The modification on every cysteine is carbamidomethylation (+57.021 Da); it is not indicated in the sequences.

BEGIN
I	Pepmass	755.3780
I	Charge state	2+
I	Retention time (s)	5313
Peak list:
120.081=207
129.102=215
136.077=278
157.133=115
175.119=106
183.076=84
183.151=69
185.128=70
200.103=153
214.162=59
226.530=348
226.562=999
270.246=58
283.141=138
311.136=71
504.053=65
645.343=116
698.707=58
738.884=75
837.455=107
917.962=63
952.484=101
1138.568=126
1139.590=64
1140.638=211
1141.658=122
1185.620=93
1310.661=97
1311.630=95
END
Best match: AQTAWDYITVWR - strong, 90%
Mods: none; Chemical formula: C71H100N18O19; Error: +0.2 ppm; Residues whose order the peaks leave open: A1-Q2, T3-A4, Y7-W11
Fragment matches: 136.077: imm. Y, 175.119: y1+, 183.076: b2-NH3+, 200.103: b2+, 283.141: b3-H2O+, 837.455: y6+, 952.484: y7+, 1138.568: y8+, 1310.661: y10+

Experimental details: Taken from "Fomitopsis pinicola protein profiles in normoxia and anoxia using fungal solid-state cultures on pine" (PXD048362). Derived from Fomitopsis pinicola. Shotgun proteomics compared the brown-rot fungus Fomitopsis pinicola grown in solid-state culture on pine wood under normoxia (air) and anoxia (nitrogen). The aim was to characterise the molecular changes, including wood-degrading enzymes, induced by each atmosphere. Digested with trypsin. The instrument was Orbitrap Exploris 480.